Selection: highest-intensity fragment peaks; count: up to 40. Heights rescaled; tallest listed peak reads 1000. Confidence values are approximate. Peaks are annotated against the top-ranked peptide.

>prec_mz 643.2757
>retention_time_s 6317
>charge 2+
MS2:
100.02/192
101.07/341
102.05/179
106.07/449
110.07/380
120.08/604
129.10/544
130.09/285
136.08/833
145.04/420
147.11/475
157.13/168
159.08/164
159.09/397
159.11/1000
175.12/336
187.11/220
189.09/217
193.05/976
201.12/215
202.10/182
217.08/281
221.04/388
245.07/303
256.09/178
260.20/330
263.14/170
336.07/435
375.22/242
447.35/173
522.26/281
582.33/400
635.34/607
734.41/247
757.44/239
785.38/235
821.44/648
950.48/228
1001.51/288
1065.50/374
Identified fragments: y1 = 147.11, y2 = 260.20, y3 = 375.22, y4 = 522.26, y5 = 635.34, y6 = 734.41, y7 = 821.44, y8 = 950.48, y9 = 1065.50, b2 = 221.04, b3 = 336.07, y1-H2O = 129.10, y1-NH3 = 130.09, y7-CH4SO = 757.44, y9-CH4SO = 1001.51, a2 = 193.05, imm E = 102.05
Assignment: AC[+45.9877]DESVLM[+15.9949]DLK
Conf.: confident, 99%
Alternatives: none in contention
Modifications: methylthio (MMTS) blocking on C2 and oxidation on M8
Precursor error: -2.4 ppm
Species: Homo sapiens
Neutral mass: 1284.537 Da
Order not fixed by the main ion series: A1-C2

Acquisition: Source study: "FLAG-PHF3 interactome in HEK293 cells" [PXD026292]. In terms of species, the sample is from Homo sapiens. Sample details: strain: HEK293T; material: cells (anti-FLAG immunoprecipitate); time: 48 h after transfection; extract: glycine eluate, trypsin digest. The digesting enzyme was trypsin. MS/MS on Q Exactive, fragmentation by HCD.